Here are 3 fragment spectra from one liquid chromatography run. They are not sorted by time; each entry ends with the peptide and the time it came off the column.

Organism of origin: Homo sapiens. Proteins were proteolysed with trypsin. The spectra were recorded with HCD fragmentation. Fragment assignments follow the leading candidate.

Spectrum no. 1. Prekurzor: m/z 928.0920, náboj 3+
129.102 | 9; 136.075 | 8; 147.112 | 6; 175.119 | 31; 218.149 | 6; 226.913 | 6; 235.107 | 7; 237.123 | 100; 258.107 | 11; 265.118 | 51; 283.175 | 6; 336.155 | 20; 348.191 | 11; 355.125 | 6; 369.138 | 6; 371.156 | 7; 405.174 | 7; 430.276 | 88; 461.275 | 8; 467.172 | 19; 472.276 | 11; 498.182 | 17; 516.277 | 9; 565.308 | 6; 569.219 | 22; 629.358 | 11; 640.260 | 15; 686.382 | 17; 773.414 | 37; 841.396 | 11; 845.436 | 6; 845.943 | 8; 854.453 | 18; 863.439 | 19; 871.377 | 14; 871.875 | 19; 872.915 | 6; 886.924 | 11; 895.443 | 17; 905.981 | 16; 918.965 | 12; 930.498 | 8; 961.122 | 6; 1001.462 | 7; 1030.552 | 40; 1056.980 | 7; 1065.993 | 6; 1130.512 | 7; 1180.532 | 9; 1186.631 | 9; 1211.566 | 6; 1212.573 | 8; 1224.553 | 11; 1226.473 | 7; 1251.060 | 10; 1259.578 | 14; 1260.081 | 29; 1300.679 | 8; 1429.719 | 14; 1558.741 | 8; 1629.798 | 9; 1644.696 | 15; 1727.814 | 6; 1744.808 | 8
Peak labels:
  147.112 y1
  218.149 y2
  629.358 y6
  686.382 y7
  773.414 y8
  1030.552 y11
  565.308 y12²⁺
  1186.631 y13
  1300.679 y14
  1429.719 y15
  1558.741 y16
  1629.798 y17
  1744.808 y18
  872.915 y18²⁺
  1001.462 y20²⁺
  1180.532 y23²⁺
  1259.578 y25²⁺
  265.118 b2
  336.155 b3
  129.102 y1-H2O
  854.453 y9-H2O
  1727.814 y18-NH3
  1056.980 y21-NH3²⁺
  1251.060 y25-NH3²⁺
  405.174 b4-H2O
  237.123 a2
  235.107 internal-YA
  258.107 internal-EQ
  283.175 internal-PGK
  136.075 Imm-Y
  1260.081 y25²⁺ iso1
Suggested sequence: TYASTEQEQDAEENGVTGVSGPGKEAK
Assignment confidence: secure, 99%
Retention time: 27.4 min

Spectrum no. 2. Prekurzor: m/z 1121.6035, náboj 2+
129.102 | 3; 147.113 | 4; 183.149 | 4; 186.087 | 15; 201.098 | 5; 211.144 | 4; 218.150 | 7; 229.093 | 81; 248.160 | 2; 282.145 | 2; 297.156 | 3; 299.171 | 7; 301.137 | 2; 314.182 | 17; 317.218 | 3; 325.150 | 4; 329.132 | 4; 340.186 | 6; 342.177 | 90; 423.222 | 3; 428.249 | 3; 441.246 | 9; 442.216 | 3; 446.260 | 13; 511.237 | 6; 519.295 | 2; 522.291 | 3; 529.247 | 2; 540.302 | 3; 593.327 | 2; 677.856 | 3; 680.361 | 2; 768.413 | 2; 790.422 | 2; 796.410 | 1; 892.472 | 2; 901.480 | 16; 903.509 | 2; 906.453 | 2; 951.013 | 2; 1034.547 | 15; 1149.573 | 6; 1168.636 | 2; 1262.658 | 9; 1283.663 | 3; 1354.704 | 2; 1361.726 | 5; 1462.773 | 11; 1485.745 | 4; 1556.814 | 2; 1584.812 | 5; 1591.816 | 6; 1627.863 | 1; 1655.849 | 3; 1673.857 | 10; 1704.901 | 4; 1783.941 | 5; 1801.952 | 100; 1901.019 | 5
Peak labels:
  147.113 y1
  218.150 y2
  317.218 y3
  519.295 y5
  790.422 y7
  903.509 y8
  1034.547 y9
  1149.573 y10
  1262.658 y11
  1361.726 y12
  1462.773 y13
  1591.816 y14
  796.410 y14²⁺
  1704.901 y15
  1801.952 y16
  901.480 y16²⁺
  1901.019 y17
  951.013 y17²⁺
  229.093 b2
  342.177 b3
  441.246 b4
  129.102 y1-H2O
  1783.941 y16-H2O
  892.472 y16-H2O²⁺
  325.150 b3-NH3
  201.098 a2
  314.182 a3
  183.149 internal-PL-CO
  211.144 internal-PL
  340.186 internal-PLE
  540.302 internal-PLETV
Suggested sequence: (carb)-GQLVPLETVLDMLRDAMVAK
Assignment confidence: secure, 99%
Retention time: 80.3 min

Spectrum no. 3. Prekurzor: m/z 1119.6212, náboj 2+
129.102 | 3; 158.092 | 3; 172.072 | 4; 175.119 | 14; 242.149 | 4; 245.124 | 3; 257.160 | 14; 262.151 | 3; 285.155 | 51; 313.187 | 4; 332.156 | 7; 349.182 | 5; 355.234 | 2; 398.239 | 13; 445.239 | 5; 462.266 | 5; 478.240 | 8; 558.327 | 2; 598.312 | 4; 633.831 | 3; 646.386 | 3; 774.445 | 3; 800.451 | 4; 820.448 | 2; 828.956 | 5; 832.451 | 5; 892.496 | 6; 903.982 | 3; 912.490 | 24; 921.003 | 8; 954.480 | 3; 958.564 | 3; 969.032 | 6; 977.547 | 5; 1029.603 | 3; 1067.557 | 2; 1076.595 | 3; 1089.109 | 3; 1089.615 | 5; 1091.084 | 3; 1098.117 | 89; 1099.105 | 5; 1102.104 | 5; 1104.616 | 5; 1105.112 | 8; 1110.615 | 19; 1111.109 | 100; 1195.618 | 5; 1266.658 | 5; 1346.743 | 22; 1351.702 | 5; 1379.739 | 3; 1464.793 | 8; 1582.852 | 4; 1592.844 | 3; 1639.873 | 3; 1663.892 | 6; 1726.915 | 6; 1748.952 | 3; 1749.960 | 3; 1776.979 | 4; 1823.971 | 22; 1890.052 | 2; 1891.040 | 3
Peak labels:
  175.119 y1
  262.151 y2
  349.182 y3
  462.266 y4
  646.386 y6
  774.445 y7
  958.564 y9
  1029.603 y10
  1346.743 y13
  800.451 y15²⁺
  828.956 y16²⁺
  921.003 y18²⁺
  977.547 y19²⁺
  172.072 b2
  285.155 b3
  398.239 b4
  892.496 b9
  1351.702 b14
  1464.793 b15
  1592.844 b16
  1663.892 b17
  832.451 b17²⁺
  1776.979 b18
  1890.052 b19
  158.092 y1-NH3
  245.124 y2-NH3
  332.156 y3-NH3
  445.239 y4-NH3
  558.327 y5-NH3
  1582.852 y15-NH3
  1639.873 y16-NH3
  820.448 y16-NH3²⁺
  1726.915 y17-NH3
  1823.971 y18-NH3
  912.490 y18-NH3²⁺
  969.032 y19-NH3²⁺
  257.160 a3
  1110.615 prec-H2O²⁺
  1111.109 prec-NH3²⁺
  242.149 internal-IQ
  313.187 internal-AIQ
  1891.040 b19 iso1
Suggested sequence: (carb)-AGLLPSGPRPGYAAIQALLSSR
Assignment confidence: secure, 99%
Retention time: 66.4 min